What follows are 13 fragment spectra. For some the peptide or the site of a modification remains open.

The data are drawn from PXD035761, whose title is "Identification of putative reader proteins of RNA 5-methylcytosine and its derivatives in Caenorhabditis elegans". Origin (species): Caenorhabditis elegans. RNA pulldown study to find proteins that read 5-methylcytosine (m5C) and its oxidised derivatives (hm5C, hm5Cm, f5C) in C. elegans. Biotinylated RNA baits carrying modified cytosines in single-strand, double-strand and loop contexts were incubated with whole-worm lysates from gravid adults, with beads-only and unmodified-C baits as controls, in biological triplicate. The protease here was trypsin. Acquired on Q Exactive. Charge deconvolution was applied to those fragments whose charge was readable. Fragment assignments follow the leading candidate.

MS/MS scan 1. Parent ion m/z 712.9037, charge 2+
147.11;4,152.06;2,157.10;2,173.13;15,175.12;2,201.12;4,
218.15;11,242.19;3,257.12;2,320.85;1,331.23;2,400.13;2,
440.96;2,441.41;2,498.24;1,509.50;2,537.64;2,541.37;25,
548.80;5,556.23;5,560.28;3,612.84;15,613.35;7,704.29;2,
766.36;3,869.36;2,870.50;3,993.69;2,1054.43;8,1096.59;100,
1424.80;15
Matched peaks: 147.11: y(1)+ | 173.13: a(2)+ | 201.12: b(2)+ | 218.15: y(2)+ | 242.19: int(LK) | 331.23: y(3)+ | 541.37: y(5)+ | 548.80: y(10)++ | 556.23: int(PEEAE) | 612.84: y(11)++ | 870.50: y(8)+ | 1096.59: y(10)+ | 1424.80: parent+
Sequence: SLKPEEAEPLLAK (99%)
Formula: C64H109N15O21; Precursor neutral mass: 1423.793 Da; Specificity: one end was not made by the enzyme

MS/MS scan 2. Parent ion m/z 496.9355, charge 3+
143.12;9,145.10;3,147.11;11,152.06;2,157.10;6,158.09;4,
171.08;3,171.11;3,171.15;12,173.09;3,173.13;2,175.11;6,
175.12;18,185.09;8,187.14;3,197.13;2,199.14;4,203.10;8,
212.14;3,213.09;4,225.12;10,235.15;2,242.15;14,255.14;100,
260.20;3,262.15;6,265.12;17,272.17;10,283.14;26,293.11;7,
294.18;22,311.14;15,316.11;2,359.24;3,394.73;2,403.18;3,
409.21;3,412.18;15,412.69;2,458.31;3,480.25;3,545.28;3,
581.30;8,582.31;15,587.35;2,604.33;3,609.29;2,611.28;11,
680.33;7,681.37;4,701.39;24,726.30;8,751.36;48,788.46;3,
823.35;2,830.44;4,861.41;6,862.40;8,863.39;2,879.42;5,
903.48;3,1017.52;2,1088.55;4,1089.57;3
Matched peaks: 147.11: y(1)+ | 175.11: a(2)+ | 185.09: b(2)-H2O+ | 203.10: b(2)+ | 260.20: y(2)+ | 394.73: y(7)++ | 788.46: y(7)+ | 903.48: y(8)+ | 1017.52: y(9)+ | 1088.55: y(10)+
Sequence: TTVVANN[Deamidated]GDEVKIK (75%)
Precursor neutral mass: 1487.785 Da

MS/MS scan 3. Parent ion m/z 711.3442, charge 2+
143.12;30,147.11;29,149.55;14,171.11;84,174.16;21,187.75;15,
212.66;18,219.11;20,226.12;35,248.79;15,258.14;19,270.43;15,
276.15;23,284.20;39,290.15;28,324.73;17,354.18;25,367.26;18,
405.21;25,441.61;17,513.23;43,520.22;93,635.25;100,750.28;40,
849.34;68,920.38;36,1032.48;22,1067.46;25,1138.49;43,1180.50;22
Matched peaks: 143.12: a(2)+ | 147.11: y(1)+ | 171.11: b(2)+ | 219.11: int(AF) | 258.14: y(2)-H2O+ | 276.15: y(2)+ | 284.20: b(3)+ | 290.15: int(AFA) | 520.22: y(4)+ | 635.25: y(5)+ | 750.28: y(6)+ | 849.34: y(7)+ | 920.38: y(8)+ | 1067.46: y(9)+ | 1138.49: y(10)+
Sequence: AVIAFAVDN[Deamidated]DEEK (98%)
Formula: C62H96N14O24; Precursor neutral mass: 1420.674 Da

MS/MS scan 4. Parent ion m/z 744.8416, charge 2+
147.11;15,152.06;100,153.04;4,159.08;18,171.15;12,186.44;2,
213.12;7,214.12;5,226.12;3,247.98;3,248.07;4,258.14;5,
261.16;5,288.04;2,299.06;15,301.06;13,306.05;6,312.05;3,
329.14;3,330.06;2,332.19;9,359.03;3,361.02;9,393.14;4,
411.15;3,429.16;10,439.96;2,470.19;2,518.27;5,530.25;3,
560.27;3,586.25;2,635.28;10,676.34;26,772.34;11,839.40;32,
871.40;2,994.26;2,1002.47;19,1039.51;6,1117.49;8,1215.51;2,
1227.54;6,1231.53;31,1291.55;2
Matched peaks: 147.11: y(1)+ | 159.08: b(2)+ | 258.14: b(3)+ | 329.14: int(VND) | 332.19: y(3)+ | 393.14: int(NDY) | 470.19: b(5)-NH3+ | 518.27: y(4)+ | 676.34: y(6)+ | 839.40: y(7)+ | 1002.47: y(8)+ | 1117.49: y(9)+ | 1231.53: y(10)+
Sequence: SAVNDYYGTWGQK (99%)
Formula: C67H93N17O22; Precursor neutral mass: 1487.669 Da; Specificity: one end was not made by the enzyme

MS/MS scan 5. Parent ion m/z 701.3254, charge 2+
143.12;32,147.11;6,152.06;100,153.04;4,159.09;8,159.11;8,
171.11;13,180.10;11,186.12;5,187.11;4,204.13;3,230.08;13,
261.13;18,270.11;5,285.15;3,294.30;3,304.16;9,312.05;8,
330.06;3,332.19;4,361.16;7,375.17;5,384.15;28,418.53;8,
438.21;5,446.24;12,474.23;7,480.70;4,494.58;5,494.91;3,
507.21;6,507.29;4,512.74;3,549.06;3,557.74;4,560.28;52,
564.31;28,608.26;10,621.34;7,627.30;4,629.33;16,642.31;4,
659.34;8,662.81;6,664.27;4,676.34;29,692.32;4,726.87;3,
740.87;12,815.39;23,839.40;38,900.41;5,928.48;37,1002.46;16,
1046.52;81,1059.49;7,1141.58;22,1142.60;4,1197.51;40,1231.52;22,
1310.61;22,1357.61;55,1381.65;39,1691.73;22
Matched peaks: 143.12: a(2)+ | 147.11: y(1)+ | 159.09: imm. W | 171.11: b(2)+ | 285.15: b(3)+ | 332.19: y(3)+ | 676.34: y(6)+ | 692.32: parent-H2O++ | 839.40: y(7)+ | 1002.46: y(8)+ | 1231.52: y(10)+
Sequence: AVNDYYGTWGQK (90%) / AVNDYYGTWQGK (5%)
Formula: C64H88N16O20; Precursor neutral mass: 1400.636 Da; Specificity: one end was not made by the enzyme

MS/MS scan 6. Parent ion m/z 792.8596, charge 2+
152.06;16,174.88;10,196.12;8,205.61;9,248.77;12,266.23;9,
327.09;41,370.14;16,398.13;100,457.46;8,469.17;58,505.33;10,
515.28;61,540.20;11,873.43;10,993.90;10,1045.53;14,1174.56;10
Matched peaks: 327.09: b(4)+ | 370.14: a(5)+ | 398.13: b(5)+ | 469.17: b(6)+ | 515.28: y(5)+ | 540.20: b(7)+ | 873.43: y(9)+ | 1045.53: y(11)+
Sequence: GD[Dehydrated]GDAAAATTDAAPAAEK (20%) / GDGD[Dehydrated]AAAATTDAAPAAEK (20%)
Precursor neutral mass: 1583.705 Da

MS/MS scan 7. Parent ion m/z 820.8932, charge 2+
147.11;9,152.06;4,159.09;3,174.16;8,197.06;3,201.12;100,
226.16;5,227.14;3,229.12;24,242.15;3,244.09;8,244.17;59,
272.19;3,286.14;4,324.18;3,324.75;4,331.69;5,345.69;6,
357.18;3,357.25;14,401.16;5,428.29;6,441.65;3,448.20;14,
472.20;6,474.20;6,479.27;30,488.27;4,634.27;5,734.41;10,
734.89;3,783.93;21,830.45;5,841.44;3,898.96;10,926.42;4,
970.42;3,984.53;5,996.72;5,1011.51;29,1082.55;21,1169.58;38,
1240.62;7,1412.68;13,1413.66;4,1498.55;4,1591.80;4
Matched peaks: 147.11: y(1)+ | 201.12: a(2)+ | 226.16: y(2)-H2O+ | 227.14: y(2)-NH3+ | 229.12: b(2)+ | 244.09: int(GDA) | 244.17: y(2)+ | 286.14: b(3)+ | 357.18: int(IGDA) | 357.25: y(3)+ | 401.16: b(4)+ | 428.29: y(4)+ | 472.20: b(5)+ | 830.45: y(7)-H2O+ | 1011.51: y(8)+ | 1082.55: y(9)+ | 1169.58: y(10)+ | 1240.62: y(11)+ | 1412.68: y(13)+
Sequence: DIGDASAYT[Formyl]QYALPK (85%)
Formula: C73H109N17O26; Precursor neutral mass: 1639.772 Da

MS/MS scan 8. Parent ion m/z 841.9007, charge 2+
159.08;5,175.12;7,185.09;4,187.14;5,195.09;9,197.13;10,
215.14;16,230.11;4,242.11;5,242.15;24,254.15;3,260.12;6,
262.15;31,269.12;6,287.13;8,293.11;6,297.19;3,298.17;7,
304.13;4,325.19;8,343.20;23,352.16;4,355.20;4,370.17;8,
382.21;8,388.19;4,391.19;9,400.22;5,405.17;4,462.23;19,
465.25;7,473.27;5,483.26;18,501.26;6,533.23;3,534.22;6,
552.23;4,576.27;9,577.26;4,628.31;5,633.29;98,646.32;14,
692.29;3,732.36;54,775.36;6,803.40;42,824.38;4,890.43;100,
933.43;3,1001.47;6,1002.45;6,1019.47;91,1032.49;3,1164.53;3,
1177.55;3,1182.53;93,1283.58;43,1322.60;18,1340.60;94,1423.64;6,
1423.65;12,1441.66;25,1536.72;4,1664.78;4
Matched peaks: no ion series assigned
Sequence: no peptide assigned
Precursor neutral mass: 1681.787 Da

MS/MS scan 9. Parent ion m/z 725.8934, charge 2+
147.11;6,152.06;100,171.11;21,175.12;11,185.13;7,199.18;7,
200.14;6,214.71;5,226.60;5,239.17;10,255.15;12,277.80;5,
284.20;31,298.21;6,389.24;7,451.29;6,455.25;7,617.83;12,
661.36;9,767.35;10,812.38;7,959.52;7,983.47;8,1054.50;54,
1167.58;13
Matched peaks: 147.11: y(1)+ | 171.11: b(2)+ | 284.20: b(3)+ | 298.21: int(ALL) | 389.24: y(3)+ | 983.47: y(8)+ | 1054.50: y(9)+ | 1167.58: y(10)+
Sequence: VALLASQYESQ[Deamidated]IK (75%) / VALLASQ[Deamidated]YESQIK (20%)
Precursor neutral mass: 1449.772 Da

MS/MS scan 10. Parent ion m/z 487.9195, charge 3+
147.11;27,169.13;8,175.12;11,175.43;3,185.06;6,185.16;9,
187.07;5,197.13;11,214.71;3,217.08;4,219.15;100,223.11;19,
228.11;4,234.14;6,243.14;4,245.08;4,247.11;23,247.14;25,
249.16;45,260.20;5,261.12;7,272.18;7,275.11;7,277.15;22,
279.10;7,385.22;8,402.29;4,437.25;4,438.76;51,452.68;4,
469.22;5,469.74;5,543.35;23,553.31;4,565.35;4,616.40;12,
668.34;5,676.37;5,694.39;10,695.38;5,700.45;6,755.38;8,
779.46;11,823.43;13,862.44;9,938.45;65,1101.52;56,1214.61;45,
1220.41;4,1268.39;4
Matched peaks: 147.11: y(1)+ | 217.08: int(DE-CO) | 219.15: a(2)+ | 245.08: int(DE) | 247.14: b(2)+ | 249.16: int(LY-CO) | 277.15: int(LY) | 279.10: int(YD) | 402.29: y(3)+ | 469.74: y(7)++ | 565.35: y(4)+ | 676.37: y(5)-H2O+ | 694.39: y(5)+ | 823.43: y(6)+ | 938.45: y(7)+ | 1101.52: y(8)+ | 1214.61: y(9)+
Sequence: FVLYDEEYVRK picked at isotope +1 (99%)
Formula: C69H101N15O20; Precursor neutral mass: 1460.737 Da (M+1 peak)

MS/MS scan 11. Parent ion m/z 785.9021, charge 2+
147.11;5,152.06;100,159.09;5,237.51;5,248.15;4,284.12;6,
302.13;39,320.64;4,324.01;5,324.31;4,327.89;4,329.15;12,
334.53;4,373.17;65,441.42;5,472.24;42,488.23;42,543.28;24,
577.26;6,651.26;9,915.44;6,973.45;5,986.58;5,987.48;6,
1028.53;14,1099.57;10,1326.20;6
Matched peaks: 147.11: y(1)+ | 284.12: b(3)-H2O+ | 302.13: b(3)+ | 329.15: int(DVN) | 373.17: b(4)+ | 472.24: b(5)+ | 488.23: y(4)+ | 543.28: b(6)+ | 915.44: y(8)+ | 1028.53: y(9)+ | 1099.57: y(10)+
Sequence: [Formyl]-TTAAVALVDVNPEDK (90%)
Formula: C67H111N17O26; Precursor neutral mass: 1569.790 Da

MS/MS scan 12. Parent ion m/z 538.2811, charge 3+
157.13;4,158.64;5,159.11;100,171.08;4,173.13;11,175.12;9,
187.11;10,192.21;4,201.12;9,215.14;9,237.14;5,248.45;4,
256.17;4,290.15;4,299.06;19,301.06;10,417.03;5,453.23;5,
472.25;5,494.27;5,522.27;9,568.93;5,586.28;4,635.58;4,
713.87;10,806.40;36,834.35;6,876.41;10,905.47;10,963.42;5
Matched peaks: 159.11: a(2)+ | 173.13: int(VT-CO) | 175.12: y(1)+ | 187.11: b(2)+ | 201.12: int(VT) | 215.14: int(LT) | 237.14: int(HV) | 256.17: int(VGV) | 290.15: y(2)+ | 713.87: y(13)++ | 806.40: y(7)+ | 905.47: y(8)+
Sequence: SVGVVEHVTSLTNS[Formyl]R (25%) / SVGVVEHVTS[Formyl]LTNSR (5%)
Precursor neutral mass: 1611.821 Da

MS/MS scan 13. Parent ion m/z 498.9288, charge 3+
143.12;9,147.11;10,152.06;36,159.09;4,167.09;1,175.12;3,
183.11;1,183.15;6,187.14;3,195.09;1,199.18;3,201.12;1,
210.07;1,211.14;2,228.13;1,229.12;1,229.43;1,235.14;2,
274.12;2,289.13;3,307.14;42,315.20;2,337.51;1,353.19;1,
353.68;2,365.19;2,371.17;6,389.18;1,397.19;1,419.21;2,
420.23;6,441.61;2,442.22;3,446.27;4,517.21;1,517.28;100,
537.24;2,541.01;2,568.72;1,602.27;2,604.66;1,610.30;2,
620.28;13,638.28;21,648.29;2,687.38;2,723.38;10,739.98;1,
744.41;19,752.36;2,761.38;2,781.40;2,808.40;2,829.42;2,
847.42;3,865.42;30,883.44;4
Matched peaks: 143.12: a(2)+ | 147.11: y(1)+ | 167.09: int(GH-CO) | 183.15: int(IP-CO) | 195.09: int(GH) | 211.14: int(IP) | 228.13: b(3)+ | 289.13: y(2)-H2O+ | 307.14: y(2)+ | 365.19: b(4)+ | 371.17: int(PIC[Carbamidomethyl]) | 420.23: y(3)+ | 517.28: y(4)+ | 537.24: b(6)+ | 620.28: b(7)-H2O+ | 638.28: b(7)+ | 687.38: y(6)+ | 744.41: y(7)+ | 808.40: b(9)+ | 865.42: b(10)+
Sequence: AVGHGDTIGGIPIC[Carbamidomethyl]K (99%)
Formula: C64H107N19O20S; Precursor neutral mass: 1493.765 Da; Specificity: one end was not made by the enzyme